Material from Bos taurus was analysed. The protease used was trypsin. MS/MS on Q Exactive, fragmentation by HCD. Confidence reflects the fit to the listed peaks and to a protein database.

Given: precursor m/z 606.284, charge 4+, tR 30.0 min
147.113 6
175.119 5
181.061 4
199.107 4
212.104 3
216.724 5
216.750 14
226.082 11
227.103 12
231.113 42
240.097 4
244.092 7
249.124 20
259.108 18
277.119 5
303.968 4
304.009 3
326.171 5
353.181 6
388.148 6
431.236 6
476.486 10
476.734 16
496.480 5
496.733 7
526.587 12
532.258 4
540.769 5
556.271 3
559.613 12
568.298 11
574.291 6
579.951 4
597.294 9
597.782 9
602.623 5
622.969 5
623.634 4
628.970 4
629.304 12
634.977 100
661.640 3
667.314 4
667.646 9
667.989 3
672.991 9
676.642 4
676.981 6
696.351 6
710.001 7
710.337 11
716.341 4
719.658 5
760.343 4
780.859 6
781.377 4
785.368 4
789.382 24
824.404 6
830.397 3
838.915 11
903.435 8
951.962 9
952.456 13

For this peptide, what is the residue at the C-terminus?
R (arginine).

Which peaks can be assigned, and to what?
175.119 y1; 431.236 y3; 568.298 y4; 696.351 y5; 824.404 y6; 476.734 y7(2+); 540.769 y8(2+); 789.382 y12(2+); 526.587 y12(3+); 838.915 y13(2+); 559.613 y13(3+); 903.435 y14(2+); 602.623 y14(3+); 951.962 y15(2+); 634.977 y15(3+); 672.991 y16(3+); 277.119 b2; 532.258 y8-NH3(2+); 780.859 y12-NH3(2+); 830.397 y13-NH3(2+); 259.108 b2-H2O; 388.148 b3-H2O; 249.124 a2; 199.107 internal PE-CO; 212.104 internal NP; 226.082 internal EN-H2O; 227.103 internal PE; 244.092 internal EN; 326.171 internal PEV; 952.456 y15(2+) iso1

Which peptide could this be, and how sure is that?
EFENPEVPREDQQQQHQQR
Probability: 0.99
Could also be: nothing close